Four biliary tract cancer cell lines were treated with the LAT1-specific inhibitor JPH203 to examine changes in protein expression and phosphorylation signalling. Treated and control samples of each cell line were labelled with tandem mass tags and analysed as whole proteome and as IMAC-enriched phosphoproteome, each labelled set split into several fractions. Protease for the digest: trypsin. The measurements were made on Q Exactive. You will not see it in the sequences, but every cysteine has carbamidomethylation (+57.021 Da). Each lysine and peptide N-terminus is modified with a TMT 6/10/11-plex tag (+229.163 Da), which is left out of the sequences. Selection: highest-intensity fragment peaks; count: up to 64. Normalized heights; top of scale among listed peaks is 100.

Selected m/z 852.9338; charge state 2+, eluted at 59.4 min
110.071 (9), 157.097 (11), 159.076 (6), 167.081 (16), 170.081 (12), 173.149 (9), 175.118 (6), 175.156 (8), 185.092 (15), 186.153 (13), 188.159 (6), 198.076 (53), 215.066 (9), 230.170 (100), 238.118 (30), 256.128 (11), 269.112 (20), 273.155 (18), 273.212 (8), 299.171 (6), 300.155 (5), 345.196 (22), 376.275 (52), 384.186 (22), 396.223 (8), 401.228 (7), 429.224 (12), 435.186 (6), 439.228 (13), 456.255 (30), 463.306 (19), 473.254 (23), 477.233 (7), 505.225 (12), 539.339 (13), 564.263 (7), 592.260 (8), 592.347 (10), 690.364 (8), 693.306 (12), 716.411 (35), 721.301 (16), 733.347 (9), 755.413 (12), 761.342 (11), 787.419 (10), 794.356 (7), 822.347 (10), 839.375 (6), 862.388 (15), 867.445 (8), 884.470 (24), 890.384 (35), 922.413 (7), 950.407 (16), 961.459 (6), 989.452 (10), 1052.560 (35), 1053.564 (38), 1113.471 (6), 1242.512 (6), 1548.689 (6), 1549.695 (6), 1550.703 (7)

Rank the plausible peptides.
GADCQEVPQDK
Est. probability: 0.99

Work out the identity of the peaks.
| m/z | ion |
|---|---|
| 376.275 | y1 |
| 716.411 | y4 |
| 473.254 | b3 |
| 761.342 | b5 |
| 890.384 | b6 |
| 989.452 | b7 |
| 733.347 | a5 |
| 862.388 | a6 |
| 961.459 | a7 |
| 230.170 | cleaved tag |

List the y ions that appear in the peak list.
y1 and y4.

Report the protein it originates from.
Transcriptional regulator ATRX (ATRX, P46100), residues 602 to 612.